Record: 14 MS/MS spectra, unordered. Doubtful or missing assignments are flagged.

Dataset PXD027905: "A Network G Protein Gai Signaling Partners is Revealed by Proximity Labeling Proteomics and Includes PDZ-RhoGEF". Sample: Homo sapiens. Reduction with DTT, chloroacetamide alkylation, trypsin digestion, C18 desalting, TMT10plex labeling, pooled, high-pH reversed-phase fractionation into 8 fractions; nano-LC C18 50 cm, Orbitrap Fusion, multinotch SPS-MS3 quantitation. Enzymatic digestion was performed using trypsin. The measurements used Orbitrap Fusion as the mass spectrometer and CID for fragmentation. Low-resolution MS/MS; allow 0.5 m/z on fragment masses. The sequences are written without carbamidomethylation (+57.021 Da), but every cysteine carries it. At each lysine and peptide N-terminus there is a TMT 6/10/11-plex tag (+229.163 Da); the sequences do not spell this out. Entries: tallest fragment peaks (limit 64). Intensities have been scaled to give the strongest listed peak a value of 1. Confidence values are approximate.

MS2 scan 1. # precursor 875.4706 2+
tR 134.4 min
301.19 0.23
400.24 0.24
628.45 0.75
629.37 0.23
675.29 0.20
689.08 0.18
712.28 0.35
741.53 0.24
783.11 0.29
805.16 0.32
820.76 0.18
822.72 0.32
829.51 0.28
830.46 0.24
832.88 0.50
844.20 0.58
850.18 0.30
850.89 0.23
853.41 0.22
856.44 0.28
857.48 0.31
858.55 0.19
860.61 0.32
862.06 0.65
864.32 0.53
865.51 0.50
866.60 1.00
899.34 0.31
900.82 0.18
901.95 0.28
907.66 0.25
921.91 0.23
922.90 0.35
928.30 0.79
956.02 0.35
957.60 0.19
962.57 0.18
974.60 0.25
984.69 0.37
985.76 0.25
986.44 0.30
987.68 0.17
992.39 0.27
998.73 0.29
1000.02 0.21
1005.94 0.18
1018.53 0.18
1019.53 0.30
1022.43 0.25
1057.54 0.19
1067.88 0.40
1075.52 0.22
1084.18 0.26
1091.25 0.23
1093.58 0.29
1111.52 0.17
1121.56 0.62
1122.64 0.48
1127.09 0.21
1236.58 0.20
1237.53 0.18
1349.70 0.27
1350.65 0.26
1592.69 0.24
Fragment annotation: none made
Putative peptide: not identified
Precursor neutral mass: 1748.927 Da

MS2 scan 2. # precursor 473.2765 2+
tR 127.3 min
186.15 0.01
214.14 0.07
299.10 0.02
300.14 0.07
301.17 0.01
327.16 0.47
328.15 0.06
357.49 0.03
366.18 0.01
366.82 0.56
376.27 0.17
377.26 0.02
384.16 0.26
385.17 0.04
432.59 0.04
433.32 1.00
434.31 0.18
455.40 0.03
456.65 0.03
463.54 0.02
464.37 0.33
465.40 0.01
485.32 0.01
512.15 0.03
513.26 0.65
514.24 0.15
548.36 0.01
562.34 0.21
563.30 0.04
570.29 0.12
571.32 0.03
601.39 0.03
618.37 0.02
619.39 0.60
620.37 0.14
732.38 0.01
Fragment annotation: none made
Putative peptide: no peptide assigned
Precursor neutral mass: 944.538 Da

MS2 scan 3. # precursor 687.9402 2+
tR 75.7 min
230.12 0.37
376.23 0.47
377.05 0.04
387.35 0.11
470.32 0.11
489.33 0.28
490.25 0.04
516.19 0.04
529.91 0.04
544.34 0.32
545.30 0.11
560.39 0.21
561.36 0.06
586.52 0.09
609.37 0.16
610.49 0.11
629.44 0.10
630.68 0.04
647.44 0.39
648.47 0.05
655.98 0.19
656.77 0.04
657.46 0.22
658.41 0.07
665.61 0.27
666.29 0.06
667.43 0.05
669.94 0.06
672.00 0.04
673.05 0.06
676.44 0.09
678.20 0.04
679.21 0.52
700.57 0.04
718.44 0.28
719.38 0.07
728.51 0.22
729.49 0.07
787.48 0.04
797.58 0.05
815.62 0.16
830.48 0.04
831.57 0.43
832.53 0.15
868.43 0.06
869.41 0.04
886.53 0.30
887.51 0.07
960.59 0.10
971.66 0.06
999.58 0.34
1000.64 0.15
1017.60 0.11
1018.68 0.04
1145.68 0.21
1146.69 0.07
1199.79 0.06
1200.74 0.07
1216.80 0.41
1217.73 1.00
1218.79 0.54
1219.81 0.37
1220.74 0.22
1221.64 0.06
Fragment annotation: none made
Putative peptide: no peptide assigned
Precursor neutral mass: 1373.866 Da

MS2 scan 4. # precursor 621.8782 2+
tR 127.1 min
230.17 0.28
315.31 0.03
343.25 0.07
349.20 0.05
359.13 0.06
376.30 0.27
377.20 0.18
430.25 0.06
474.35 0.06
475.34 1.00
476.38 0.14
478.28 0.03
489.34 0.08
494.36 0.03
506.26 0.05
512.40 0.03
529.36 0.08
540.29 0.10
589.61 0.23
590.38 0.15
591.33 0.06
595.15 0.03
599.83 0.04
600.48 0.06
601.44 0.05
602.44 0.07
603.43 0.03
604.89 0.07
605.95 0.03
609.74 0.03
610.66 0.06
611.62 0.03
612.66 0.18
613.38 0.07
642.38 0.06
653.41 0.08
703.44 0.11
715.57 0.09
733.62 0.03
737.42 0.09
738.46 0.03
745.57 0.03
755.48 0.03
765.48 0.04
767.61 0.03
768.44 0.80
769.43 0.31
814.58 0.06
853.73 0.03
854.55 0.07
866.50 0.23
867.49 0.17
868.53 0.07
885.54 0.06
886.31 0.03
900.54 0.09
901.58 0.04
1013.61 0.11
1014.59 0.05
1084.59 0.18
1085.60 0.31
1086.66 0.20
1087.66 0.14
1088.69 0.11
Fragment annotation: none made
Putative peptide: no peptide assigned
Precursor neutral mass: 1241.742 Da

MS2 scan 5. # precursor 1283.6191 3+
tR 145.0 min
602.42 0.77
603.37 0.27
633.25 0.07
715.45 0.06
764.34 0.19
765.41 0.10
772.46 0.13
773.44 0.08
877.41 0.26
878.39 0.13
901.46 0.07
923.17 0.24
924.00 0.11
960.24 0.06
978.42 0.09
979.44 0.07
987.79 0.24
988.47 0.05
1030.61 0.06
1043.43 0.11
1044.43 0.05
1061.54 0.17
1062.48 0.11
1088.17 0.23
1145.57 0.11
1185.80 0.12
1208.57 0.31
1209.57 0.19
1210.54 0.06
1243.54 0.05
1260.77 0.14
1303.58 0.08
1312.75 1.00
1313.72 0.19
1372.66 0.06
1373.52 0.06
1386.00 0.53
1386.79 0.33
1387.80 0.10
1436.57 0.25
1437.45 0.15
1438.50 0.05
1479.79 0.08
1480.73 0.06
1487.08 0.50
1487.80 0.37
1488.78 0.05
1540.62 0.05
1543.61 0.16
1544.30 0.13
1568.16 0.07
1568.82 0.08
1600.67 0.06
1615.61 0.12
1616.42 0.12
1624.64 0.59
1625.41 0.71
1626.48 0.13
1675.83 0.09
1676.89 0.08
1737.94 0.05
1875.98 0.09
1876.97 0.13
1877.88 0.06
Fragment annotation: none made
Putative peptide: not identified
Precursor neutral mass: 3847.835 Da

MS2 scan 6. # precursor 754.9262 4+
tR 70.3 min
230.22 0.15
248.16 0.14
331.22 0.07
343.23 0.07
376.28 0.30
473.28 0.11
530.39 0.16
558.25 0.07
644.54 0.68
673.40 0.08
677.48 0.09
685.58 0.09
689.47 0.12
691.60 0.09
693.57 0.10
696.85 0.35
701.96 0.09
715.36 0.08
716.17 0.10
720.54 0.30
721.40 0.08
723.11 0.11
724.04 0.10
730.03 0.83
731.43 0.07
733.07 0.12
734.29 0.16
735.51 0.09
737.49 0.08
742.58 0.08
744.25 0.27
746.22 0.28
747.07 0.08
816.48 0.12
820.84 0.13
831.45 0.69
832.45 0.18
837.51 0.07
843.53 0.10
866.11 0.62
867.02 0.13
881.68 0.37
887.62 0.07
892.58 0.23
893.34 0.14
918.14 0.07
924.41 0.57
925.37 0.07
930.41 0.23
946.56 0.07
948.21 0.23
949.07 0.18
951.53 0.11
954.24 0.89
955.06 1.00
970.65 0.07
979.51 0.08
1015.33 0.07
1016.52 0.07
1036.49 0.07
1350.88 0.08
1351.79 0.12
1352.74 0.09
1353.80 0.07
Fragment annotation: none made
Putative peptide: no confident match
Precursor neutral mass: 3015.676 Da

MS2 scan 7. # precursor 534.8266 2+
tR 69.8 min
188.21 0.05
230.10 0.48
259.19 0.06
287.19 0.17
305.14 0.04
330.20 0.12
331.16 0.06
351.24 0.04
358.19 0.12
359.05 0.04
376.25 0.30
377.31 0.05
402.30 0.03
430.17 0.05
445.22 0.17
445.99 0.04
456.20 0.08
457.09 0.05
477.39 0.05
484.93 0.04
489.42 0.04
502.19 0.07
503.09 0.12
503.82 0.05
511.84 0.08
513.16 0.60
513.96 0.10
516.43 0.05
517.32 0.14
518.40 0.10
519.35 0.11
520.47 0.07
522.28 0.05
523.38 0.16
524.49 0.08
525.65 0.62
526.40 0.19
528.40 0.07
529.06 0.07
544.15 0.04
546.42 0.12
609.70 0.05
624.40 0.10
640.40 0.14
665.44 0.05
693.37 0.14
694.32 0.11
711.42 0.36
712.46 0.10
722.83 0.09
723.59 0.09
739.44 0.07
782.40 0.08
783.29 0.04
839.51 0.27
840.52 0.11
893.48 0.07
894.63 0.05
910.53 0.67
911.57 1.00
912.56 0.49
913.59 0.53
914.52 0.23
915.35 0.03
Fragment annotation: none made
Putative peptide: no confident match
Precursor neutral mass: 1067.639 Da

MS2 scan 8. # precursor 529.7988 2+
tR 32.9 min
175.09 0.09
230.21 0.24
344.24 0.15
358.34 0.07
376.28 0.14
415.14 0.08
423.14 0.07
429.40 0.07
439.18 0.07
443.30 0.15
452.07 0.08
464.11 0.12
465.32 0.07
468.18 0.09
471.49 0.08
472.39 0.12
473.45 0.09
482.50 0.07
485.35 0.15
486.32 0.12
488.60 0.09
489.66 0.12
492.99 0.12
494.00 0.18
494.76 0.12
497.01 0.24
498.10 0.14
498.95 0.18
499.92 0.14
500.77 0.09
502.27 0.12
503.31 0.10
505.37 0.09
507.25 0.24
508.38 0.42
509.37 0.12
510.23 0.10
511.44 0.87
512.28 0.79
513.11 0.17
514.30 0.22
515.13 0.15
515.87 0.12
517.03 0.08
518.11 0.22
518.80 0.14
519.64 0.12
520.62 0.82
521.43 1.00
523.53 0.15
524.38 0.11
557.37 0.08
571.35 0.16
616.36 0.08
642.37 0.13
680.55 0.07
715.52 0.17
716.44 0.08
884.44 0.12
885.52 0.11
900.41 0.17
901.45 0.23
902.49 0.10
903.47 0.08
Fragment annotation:
y1: 175.09
b1: 344.24
y6^2+: 358.34
b2: 443.30
p-H2O^2+: 520.62
b3: 571.35
y5: 616.36
b4: 642.37
y6: 715.52
y6 iso1: 716.44
b6: 884.44
Putative peptide: NVQAQNR [0.45]
Precursor neutral mass: 1057.583 Da

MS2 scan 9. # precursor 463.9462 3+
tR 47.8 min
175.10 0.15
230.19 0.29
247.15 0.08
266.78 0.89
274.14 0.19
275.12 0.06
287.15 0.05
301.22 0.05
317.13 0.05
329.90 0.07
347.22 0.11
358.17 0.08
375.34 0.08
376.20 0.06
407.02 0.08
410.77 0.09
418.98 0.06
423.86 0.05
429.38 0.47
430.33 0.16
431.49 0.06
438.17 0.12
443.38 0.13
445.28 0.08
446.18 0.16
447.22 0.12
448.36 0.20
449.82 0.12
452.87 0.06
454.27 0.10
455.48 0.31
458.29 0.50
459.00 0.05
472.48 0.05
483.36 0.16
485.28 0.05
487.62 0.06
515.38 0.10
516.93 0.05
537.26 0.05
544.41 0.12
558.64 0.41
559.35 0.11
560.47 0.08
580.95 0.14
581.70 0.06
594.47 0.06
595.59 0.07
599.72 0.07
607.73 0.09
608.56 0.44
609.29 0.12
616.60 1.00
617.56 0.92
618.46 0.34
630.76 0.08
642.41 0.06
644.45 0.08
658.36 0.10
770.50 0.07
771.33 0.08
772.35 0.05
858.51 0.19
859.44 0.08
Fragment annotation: none made
Putative peptide: no reliable match
Precursor neutral mass: 1388.817 Da

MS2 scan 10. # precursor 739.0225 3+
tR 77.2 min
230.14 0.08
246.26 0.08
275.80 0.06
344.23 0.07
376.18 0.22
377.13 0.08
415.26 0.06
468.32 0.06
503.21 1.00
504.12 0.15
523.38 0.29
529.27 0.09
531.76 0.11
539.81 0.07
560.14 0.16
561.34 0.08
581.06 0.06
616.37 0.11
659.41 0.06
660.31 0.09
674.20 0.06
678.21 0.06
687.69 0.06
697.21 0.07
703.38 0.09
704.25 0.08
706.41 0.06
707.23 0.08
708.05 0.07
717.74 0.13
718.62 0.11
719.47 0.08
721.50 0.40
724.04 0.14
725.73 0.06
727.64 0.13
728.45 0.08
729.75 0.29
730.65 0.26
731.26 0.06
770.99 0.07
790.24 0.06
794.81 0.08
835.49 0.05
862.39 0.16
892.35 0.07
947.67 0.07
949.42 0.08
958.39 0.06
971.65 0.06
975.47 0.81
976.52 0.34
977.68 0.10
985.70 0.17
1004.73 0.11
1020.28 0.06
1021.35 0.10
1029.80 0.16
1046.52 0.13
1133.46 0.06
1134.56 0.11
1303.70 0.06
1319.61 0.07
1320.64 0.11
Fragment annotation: none made
Putative peptide: no confident match
Precursor neutral mass: 2214.046 Da

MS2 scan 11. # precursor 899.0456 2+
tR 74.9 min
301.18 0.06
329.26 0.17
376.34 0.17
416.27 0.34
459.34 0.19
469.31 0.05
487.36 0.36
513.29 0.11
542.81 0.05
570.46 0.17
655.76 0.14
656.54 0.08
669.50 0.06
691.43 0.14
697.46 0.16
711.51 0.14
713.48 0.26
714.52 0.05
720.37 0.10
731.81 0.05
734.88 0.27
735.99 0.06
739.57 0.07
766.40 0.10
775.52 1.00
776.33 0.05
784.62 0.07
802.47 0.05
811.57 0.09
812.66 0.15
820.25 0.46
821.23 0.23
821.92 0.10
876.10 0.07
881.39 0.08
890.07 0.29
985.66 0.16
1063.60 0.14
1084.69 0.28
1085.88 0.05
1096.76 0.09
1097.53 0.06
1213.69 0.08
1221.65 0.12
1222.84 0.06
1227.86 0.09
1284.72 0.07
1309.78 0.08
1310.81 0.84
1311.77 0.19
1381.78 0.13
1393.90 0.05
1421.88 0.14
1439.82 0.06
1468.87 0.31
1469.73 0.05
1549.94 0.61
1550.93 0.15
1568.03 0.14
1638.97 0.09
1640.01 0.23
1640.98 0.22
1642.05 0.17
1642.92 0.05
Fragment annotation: none made
Putative peptide: unassigned
Precursor neutral mass: 1796.077 Da

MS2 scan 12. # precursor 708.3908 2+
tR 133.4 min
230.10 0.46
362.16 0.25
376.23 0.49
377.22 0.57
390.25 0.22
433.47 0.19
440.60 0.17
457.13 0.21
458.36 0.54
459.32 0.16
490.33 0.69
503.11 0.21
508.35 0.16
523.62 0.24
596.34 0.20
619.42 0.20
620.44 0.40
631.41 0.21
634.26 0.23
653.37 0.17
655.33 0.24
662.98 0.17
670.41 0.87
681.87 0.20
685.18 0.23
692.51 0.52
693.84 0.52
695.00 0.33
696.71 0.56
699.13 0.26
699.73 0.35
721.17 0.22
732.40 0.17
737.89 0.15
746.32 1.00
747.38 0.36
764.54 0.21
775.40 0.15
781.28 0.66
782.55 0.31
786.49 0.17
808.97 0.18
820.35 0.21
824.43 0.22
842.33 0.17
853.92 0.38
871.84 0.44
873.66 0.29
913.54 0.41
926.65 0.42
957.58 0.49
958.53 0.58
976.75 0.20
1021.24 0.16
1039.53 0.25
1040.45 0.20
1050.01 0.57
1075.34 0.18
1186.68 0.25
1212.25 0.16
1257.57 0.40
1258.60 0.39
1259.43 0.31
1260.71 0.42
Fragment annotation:
a1: 362.16
y1: 376.23
b1: 390.25
b2: 503.11
b3: 631.41
y3-NH3: 653.37
y3: 670.41
p-H2O^2+: 699.73
b4: 746.32
b4 iso1: 747.38
y5: 913.54
Putative peptide: CIQDFFK [0.75]
Precursor neutral mass: 1414.767 Da

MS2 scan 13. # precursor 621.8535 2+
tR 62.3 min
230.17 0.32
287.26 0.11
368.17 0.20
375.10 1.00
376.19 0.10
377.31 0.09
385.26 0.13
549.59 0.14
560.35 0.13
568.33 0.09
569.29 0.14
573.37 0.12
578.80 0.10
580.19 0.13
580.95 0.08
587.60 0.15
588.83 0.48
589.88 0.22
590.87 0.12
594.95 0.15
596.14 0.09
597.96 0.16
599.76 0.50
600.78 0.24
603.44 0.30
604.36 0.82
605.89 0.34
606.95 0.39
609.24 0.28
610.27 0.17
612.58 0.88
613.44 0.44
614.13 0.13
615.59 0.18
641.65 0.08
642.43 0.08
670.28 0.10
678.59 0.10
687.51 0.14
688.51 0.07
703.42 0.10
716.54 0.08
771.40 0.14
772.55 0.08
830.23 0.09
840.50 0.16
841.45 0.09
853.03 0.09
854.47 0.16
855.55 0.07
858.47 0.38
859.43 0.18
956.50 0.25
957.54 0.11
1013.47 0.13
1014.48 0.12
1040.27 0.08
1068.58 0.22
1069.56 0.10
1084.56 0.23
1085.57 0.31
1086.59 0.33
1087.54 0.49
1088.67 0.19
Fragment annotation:
b1 or y5^2+: 287.26
y3: 385.26
y5: 573.37
p-H2O^2+: 612.58
a5: 642.43
b5: 670.28
b6: 771.40
b7-H2O: 840.50
b7: 858.47
y8: 859.43
y9: 956.50
y9 iso1: 957.54
b9: 1068.58
b9 iso1: 1069.56
Putative peptide: GPSQATSPIR [0.95]
Precursor error: -0.5 ppm; Protein's organism: Homo sapiens; Precursor neutral mass: 1241.692 Da; Order not shown by the fragments: S3-A5, P8-I9

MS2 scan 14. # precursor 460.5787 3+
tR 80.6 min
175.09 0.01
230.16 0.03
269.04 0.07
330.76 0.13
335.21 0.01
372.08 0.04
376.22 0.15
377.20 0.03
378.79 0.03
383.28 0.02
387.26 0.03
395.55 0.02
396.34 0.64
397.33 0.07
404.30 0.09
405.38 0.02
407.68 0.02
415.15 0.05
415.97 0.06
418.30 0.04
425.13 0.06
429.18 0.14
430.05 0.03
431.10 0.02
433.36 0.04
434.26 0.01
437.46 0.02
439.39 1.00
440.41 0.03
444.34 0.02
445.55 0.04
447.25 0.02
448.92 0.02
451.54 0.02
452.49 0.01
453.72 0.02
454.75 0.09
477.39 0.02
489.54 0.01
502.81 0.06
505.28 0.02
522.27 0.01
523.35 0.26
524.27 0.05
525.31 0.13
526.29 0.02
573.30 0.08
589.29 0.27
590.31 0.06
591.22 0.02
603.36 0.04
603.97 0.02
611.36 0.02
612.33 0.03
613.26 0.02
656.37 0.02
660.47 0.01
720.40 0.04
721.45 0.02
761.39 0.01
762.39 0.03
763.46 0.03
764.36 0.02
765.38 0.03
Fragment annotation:
y3^2+: 330.76
y1: 376.22
y4^2+: 396.34
b5^2+: 429.18
y5^2+: 453.72
p-H2O^3+: 454.75
y2: 523.35
y2 iso1: 524.27
b3: 589.29
b3 iso1: 590.31
b4: 720.40
b4 iso1: 721.45
Putative peptide: M[Oxidation]PDMHFK [0.90]
Precursor error: -0.0 ppm; Precursor neutral mass: 1378.714 Da; Order not shown by the fragments: M1-P2